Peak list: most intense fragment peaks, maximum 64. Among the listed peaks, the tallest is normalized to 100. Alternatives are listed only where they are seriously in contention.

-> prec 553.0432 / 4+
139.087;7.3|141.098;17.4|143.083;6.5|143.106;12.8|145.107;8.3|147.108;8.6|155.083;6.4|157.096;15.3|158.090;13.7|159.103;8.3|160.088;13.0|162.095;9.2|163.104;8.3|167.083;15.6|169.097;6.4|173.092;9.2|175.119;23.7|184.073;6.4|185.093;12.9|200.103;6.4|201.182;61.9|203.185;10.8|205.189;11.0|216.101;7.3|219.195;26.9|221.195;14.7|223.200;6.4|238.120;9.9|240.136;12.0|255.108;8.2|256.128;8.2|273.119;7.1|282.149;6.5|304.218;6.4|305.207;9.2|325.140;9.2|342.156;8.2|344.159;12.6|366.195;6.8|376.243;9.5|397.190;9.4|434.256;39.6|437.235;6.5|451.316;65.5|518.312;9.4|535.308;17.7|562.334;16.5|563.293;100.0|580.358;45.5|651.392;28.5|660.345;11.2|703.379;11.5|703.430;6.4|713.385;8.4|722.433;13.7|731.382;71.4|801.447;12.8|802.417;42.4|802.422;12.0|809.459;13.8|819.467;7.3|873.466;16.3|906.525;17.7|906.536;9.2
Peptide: [+304.2054]-EEPAAAGSGAASPSAAEK[+304.2054] 99%
Modifications: an iTRAQ 8-plex tag on the N-terminus and an iTRAQ 8-plex tag on K18
Molecular formula: C79[13C]14H153N25[15N]2O34
Precursor error: -2.1 ppm
Cleavages seen: 12 of 17
Protein's organism: Homo sapiens
Observed mass: 2208.144 Da
Stretches of unproven order: G7-S12
Peaks accounted for:
139.087;7.3 (unassigned)|141.098;17.4 (unassigned)|143.083;6.5 (unassigned)|143.106;12.8 (unassigned)|145.107;8.3 (unassigned)|147.108;8.6 (unassigned)|155.083;6.4 (unassigned)|157.096;15.3 (internal SP-CO)|158.090;13.7 (unassigned)|159.103;8.3 (unassigned)|160.088;13.0 (unassigned)|162.095;9.2 (unassigned)|163.104;8.3 (unassigned)|167.083;15.6 (unassigned)|169.097;6.4 (internal PA)|173.092;9.2 (unassigned)|175.119;23.7 (unassigned)|184.073;6.4 (unassigned)|185.093;12.9 (internal SP)|200.103;6.4 (internal AAG)|201.182;61.9 (unassigned)|203.185;10.8 (unassigned)|205.189;11.0 (unassigned)|216.101;7.3 (unassigned)|219.195;26.9 (unassigned)|221.195;14.7 (unassigned)|223.200;6.4 (unassigned)|238.120;9.9 (unassigned)|240.136;12.0 (unassigned)|255.108;8.2 (unassigned)|256.128;8.2 (internal ASP)|273.119;7.1 (internal AGSG)|282.149;6.5 (unassigned)|304.218;6.4 (unassigned)|305.207;9.2 (unassigned)|325.140;9.2 (unassigned)|342.156;8.2 (unassigned)|344.159;12.6 (unassigned)|366.195;6.8 (unassigned)|376.243;9.5 (unassigned)|397.190;9.4 (unassigned)|434.256;39.6 (b1)|437.235;6.5 (unassigned)|451.316;65.5 (y1)|518.312;9.4 (unassigned)|535.308;17.7 (a2)|562.334;16.5 (unassigned)|563.293;100.0 (b2)|580.358;45.5 (y2)|651.392;28.5 (y3)|660.345;11.2 (b3)|703.379;11.5 (unassigned)|703.430;6.4 (unassigned)|713.385;8.4 (b4-H2O)|722.433;13.7 (y4)|731.382;71.4 (b4)|801.447;12.8 (unassigned)|802.417;42.4 (unassigned)|802.422;12.0 (b5)|809.459;13.8 (y5)|819.467;7.3 (unassigned)|873.466;16.3 (b6)|906.525;17.7 (y6)|906.536;9.2 (unassigned)

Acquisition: The biological source of the sample is Homo sapiens. Cell lysate proteins digested and fractionated (apparently cation exchange, CEX fractions); 85 min LC gradient on a TripleTOF 5600. Sample details: strain: Calu-3; material: cells. The digest was prepared with trypsin. The measurements were made on TripleTOF 5600.